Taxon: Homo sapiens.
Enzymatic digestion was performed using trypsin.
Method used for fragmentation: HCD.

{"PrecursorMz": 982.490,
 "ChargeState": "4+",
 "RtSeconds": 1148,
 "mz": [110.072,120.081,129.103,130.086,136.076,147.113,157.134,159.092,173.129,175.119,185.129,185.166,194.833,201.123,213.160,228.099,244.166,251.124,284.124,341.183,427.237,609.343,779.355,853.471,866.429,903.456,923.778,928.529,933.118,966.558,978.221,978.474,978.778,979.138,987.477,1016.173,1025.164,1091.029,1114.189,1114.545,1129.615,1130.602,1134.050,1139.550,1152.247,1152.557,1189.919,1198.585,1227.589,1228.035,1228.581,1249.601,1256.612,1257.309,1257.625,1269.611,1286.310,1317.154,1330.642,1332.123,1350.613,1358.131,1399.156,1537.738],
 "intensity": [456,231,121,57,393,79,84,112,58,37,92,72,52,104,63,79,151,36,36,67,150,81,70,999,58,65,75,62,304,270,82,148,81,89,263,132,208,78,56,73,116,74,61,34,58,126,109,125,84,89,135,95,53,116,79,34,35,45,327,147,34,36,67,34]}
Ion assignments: 175.119 (y1); 609.343 (y5); 853.471 (y7); 427.237 (y7 2+); 966.558 (y8); 1129.615 (y9); 1152.247 (y27 3+); 1189.919 (y28 3+); 1256.612 (y30 3+); 1198.585 (b20 2+); 1330.642 (b22 2+); 1399.156 (b23 2+); 933.118 (b23 3+); 987.477 (b24 3+); 1025.164 (b25 3+); 228.099 (b3-H2O); 341.183 (b4-H2O); 173.129 (int(SI-CO)); 201.123 (int(SI)); 110.072 (imm H); 120.081 (imm F); 136.076 (imm Y)
Shortlist:
1. ASSIIDELFQDRFFTREPQDTYHYLPFSLPHR picked at isotope +1 90%
Molecular formula: C181H261N47O52
Calculated mass: 3924.9224 Da
Precursor neutral mass: 3925.931 Da (M+1 peak)
Order taken from the database: A1-S2, S3-I4, D6-D20, T21-Y22, P26-F27, S28-H31